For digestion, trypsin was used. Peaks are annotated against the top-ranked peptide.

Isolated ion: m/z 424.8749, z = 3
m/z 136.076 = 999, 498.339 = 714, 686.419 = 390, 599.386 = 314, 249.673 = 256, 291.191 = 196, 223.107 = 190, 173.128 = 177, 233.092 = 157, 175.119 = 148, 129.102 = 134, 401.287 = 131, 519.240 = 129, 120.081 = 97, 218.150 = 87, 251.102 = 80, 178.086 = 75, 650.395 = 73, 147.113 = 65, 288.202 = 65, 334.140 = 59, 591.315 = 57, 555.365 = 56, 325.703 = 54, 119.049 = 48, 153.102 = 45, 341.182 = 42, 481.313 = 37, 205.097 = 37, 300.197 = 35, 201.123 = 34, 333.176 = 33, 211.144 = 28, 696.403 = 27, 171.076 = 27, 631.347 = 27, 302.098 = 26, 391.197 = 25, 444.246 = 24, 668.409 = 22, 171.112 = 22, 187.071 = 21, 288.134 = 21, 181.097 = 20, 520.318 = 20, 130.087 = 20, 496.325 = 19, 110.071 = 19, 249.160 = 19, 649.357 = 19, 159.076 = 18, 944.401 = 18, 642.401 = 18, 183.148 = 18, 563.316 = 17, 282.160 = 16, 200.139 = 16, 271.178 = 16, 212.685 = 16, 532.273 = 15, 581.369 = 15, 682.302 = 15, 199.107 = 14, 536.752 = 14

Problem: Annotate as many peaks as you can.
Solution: 120.081 = immonium F | 129.102 = y1-H2O | 130.087 = y1-NH3 | 136.076 = immonium Y | 147.113 = y1 | 173.128 = a2 | 200.139 = y2-H2O | 201.123 = b2 | 218.150 = y2 | 302.098 = int(GED) | 333.176 = y3 | 391.197 = int(KDF) | 444.246 = b4 | 519.240 = y5 | 536.752 = y9(2+) | 563.316 = a5 | 591.315 = b5 | 682.302 = y6 | 944.401 = y8

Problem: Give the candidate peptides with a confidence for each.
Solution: SLKDFYGEDAK, probability 0.99
Looks chimeric with: YSTPLIR [z=2] - 175.119 = y1 | 251.102 = b2 | 288.202 = y2 | 401.287 = y3 | 498.339 = y4 | 599.386 = y5 | 686.419 = y6